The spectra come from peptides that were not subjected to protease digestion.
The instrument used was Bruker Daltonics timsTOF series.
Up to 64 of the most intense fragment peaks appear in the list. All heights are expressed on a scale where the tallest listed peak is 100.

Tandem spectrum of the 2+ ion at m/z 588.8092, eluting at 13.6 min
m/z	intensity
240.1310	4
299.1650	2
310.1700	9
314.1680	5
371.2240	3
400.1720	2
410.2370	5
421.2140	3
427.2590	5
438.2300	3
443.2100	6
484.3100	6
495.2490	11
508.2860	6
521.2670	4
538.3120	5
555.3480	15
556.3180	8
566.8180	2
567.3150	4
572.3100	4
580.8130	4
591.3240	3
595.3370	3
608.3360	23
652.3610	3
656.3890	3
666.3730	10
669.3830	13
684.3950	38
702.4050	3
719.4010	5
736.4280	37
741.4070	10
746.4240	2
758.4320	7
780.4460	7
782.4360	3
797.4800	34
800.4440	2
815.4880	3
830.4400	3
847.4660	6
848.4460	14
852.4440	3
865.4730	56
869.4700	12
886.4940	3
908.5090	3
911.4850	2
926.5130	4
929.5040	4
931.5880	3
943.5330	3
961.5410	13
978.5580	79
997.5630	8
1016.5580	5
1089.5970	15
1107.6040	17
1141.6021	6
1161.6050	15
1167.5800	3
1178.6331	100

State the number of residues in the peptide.
A total of 9 residues.

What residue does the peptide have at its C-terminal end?
Arginine [R].

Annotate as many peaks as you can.
y3 443.2100
y4 556.3180
y5 684.3950
y6 797.4800
y8 1089.5970
b7 865.4730
y6-NH3 780.4460
y7-NH3 943.5330
b7-H2O 847.4660
b7-NH3 848.4460

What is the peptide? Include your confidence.
1. SEYIKLMHR (prob. 0.99)

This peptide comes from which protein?
E3 ubiquitin-protein ligase NEDD4 (NEDD4, P46934), residues 410 to 418.

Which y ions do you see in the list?
y3, y4, y5, y6 and y8.